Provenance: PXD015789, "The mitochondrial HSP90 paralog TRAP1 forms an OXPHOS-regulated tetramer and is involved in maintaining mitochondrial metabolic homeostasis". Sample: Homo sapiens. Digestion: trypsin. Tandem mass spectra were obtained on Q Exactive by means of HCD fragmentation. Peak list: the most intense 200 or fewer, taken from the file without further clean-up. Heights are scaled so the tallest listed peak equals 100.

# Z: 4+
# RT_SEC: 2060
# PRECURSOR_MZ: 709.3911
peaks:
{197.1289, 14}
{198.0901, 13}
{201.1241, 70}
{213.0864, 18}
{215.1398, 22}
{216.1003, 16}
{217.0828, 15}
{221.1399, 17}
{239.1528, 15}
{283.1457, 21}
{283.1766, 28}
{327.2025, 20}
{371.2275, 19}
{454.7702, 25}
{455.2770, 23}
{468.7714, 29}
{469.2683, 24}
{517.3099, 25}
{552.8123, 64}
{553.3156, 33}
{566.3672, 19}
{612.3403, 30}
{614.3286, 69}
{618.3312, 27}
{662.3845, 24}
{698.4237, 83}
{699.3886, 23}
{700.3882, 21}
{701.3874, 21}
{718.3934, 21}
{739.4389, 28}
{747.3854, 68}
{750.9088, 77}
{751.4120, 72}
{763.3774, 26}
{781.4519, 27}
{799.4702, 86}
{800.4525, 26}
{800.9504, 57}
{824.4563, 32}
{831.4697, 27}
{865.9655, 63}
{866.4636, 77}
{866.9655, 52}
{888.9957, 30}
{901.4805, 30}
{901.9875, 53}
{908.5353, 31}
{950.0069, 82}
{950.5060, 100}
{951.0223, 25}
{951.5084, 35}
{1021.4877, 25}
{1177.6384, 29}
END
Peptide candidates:
  VTLRLDTHPAMVTVLEMGAARHFLR, probability 90%
Chemical formula: C125H208N38O33S2; Calculated monoisotopic mass: 2833.5207 Da; Precursor mass error: +5.1 ppm; Intensity explained: 61%; Bond coverage: 11 of 24
Identified fragments:
197.1289  TL-H2O internal
201.1241  b2
215.1398  TL internal
217.0828  DT internal
468.7714  b8 2+
469.2683  b8 2+ 13C
552.8123  b10 2+
553.3156  b10 2+ 13C
566.3672  b5-NH3
618.3312  b11 2+
698.4237  b6
718.3934  b13 2+
750.9088  y13 2+
751.4120  y13 2+ 13C
781.4519  b7-H2O
799.4702  b7
800.4525  y14 2+
824.4563  b15 2+
865.9655  y15 2+
866.4636  y15 2+ 13C
866.9655  y15 2+ 13C2
888.9957  b16 2+
901.4805  y16 2+
901.9875  y16 2+ 13C
950.0069  y17 2+
950.5060  y17 2+ 13C